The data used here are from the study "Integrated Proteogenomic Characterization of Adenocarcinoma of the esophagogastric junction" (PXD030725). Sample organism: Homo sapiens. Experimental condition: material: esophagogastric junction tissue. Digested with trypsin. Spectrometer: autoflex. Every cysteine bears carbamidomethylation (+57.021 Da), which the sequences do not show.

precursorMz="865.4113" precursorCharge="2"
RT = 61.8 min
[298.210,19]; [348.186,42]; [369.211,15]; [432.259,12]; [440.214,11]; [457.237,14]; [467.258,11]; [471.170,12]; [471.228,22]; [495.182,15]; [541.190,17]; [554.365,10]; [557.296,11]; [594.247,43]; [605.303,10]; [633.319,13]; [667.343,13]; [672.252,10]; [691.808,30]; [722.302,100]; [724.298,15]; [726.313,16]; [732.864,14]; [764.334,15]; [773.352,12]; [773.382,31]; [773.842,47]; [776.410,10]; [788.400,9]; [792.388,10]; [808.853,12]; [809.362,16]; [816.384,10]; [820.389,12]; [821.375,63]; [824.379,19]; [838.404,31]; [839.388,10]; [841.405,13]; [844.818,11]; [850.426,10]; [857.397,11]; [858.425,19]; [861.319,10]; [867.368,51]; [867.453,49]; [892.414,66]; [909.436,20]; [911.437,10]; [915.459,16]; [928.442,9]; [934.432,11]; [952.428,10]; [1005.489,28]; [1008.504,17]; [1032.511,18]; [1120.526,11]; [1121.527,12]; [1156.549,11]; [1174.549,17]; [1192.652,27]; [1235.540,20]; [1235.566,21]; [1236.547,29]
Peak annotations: 495.18 (y3 +CCR) | 594.25 (y4 +V) | 722.30 (y6 +GA) | 821.38 (y7 +V) | 892.41 (y8 +A) | 1005.49 (y9 +I) | 1120.53 (y10 +D) | 1235.54 (y11 +N[Deamidated]) | 691.81 (y12++ +F) | 773.35 (y13++ +Y) | 808.85 (y14++ +A) | 348.19 (b3 +LAY) | 838.40 (b7) | 909.44 (b8 +A) | 1008.50 (b9 +V) | 764.33 (y13-H2O++) | 820.39 (b7-H2O) | 541.19 (internal YFN[Deamidated]D) | 809.36 (y14++ isotope) | 1121.53 (y10 isotope) | 1236.55 (y11 isotope)
Sequences that fit:
1. LAYFN[Deamidated]DIAVGAVCCR - 0.99
Elemental formula: C75H116N20O23S2
Share of listed intensity explained: 47%
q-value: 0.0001
Protein's organism: Homo sapiens
Residues whose order the peaks leave open: G10-A11, C13-R15